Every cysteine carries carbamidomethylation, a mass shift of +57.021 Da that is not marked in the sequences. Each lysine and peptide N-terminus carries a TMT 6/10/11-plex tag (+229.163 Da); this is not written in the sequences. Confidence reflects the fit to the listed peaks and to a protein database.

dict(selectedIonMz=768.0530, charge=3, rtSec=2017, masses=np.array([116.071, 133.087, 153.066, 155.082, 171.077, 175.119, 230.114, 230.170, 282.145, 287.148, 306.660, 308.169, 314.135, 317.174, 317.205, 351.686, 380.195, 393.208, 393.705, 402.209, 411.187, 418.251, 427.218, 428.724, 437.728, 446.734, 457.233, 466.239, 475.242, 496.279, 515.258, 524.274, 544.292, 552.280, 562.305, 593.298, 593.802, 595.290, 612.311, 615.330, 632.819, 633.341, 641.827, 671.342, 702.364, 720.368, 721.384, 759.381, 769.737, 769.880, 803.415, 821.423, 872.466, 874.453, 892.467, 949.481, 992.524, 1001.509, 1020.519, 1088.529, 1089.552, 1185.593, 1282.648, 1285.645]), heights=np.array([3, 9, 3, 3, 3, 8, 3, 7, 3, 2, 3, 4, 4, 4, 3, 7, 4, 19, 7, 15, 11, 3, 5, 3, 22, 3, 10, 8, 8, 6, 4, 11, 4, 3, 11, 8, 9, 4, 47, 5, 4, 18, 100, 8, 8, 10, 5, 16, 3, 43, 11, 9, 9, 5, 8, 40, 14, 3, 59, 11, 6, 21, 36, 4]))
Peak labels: 155.082 -> internal PG, 175.119 -> y1, 230.114 -> internal TAG, 230.170 -> intact tag, 282.145 -> internal PPS, 306.660 -> y6^2+, 314.135 -> internal PSE, 317.205 -> b1, 380.195 -> y7^2+, 411.187 -> internal PPSE, 418.251 -> b2, 427.218 -> internal PSEL, 515.258 -> y5, 524.274 -> internal PPSEL, 544.292 -> b4-H2O, 562.305 -> b4, 593.298 -> y11^2+, 593.802 -> y11^2+ isotope, 595.290 -> y6-NH3, 612.311 -> y6, 615.330 -> b5-H2O, 632.819 -> y12-H2O^2+, 633.341 -> b5, 641.827 -> y12^2+, 671.342 -> internal PPSELF, 702.364 -> b6-H2O, 720.368 -> b6, 759.381 -> y7, 803.415 -> b7-H2O, 821.423 -> b7, 872.466 -> y8, 874.453 -> b8-H2O, 892.467 -> b8, 949.481 -> b9, 992.524 -> a10, 1001.509 -> y9, 1020.519 -> b10, 1185.593 -> y11, 1282.648 -> y12
Peptide: STGSASTAGAPPSELFPGPGER (near certain)
Molecular formula: C96[13C]4H157N26[15N]O35; Matched intensity: 72%; Cleavages seen: 16 of 21; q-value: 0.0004; Protein's organism: Mus musculus; Residues whose order the peaks leave open: G3-S4, P12-S13, G18-E21

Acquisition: The sample was sourced from Mus musculus. Proteins were subjected to digestion with trypsin. For these measurements the instrument was Q Exactive.